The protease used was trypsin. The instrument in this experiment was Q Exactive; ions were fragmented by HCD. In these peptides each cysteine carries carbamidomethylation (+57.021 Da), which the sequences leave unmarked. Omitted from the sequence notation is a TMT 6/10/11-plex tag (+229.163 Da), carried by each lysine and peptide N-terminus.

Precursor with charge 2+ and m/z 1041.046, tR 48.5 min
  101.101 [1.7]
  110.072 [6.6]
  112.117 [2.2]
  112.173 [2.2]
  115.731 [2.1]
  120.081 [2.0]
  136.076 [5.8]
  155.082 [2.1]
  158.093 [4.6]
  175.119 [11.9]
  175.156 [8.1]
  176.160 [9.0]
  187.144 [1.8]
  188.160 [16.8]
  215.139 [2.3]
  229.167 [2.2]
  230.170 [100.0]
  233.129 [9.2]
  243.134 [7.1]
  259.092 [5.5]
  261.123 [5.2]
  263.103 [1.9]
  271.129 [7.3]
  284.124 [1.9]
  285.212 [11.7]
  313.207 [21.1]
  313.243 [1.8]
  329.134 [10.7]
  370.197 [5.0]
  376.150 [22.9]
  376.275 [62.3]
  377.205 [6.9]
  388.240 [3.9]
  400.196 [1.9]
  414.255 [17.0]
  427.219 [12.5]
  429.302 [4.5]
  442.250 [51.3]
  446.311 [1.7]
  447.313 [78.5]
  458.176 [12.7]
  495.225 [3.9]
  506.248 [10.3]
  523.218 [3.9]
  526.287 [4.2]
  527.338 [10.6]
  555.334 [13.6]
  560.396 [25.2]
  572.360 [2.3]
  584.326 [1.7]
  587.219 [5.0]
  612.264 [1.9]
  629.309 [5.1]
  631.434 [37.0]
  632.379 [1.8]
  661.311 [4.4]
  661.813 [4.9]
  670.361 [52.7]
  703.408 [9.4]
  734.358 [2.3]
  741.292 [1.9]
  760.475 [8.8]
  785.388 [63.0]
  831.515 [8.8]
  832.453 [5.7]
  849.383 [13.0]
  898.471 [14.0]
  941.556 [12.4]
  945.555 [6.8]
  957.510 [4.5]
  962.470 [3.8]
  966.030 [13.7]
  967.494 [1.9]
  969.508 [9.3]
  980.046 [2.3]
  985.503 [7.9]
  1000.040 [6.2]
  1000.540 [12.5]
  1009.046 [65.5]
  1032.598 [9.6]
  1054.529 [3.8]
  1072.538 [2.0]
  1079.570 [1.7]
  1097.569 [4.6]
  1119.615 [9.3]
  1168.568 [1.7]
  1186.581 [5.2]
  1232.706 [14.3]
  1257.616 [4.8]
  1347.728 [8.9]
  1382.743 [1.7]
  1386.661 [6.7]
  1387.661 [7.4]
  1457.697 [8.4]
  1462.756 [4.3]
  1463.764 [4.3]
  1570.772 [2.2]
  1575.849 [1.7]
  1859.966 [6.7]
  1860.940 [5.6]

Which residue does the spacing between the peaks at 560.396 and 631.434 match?
The match is alanine (A): gap 71.038, residue mass 71.037.

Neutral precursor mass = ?
With 1.00728 as the proton mass, (m/z − 1.00728) × 2 = 2080.077 Da.

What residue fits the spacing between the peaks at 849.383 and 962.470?
A gap of 113.087 fits leucine or isoleucine (L/I), residue mass 113.084.

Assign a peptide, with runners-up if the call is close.
M[+15.9949]EIDDLSSNAEAIAK [99%]

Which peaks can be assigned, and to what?
376.275 [y1+], 447.313 [y2+], 560.396 [y3+], 631.434 [y4+], 760.475 [y5+], 831.515 [y6+], 945.555 [y7+], 1119.615 [y9+], 1232.706 [y10+], 1347.728 [y11+], 1462.756 [y12+], 1575.849 [y13+], 377.205 [b1+], 506.248 [b2+], 734.358 [b4+], 849.383 [b5+], 962.470 [b6+], 429.302 [y2-H2O+], 442.250 [b2-CH4SO+], 555.334 [b3-CH4SO+], 670.361 [b4-CH4SO+], 785.388 [b5-CH4SO+], 898.471 [b6-CH4SO+], 985.503 [b7-CH4SO+], 1072.538 [b8-CH4SO+], 1186.581 [b9-CH4SO+], 1257.616 [b10-CH4SO+], 1386.661 [b11-CH4SO+], 1457.697 [b12-CH4SO+], 1570.772 [b13-CH4SO+], 1009.046 [precursor-CH4SO++], 230.170 [tag ion], 1387.661 [b11-CH4SO+ M+1], 1463.764 [y12+ M+1]

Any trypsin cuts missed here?
There are none.

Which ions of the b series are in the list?
b1, b2, b4, b5 and b6.

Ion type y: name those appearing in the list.
y1, y2, y3, y4, y5, y6, y7, y9, y10, y11, y12 and y13.

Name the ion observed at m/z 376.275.
m/z 376.275 corresponds to y1+, i.e. the last residue (K), charge 1+.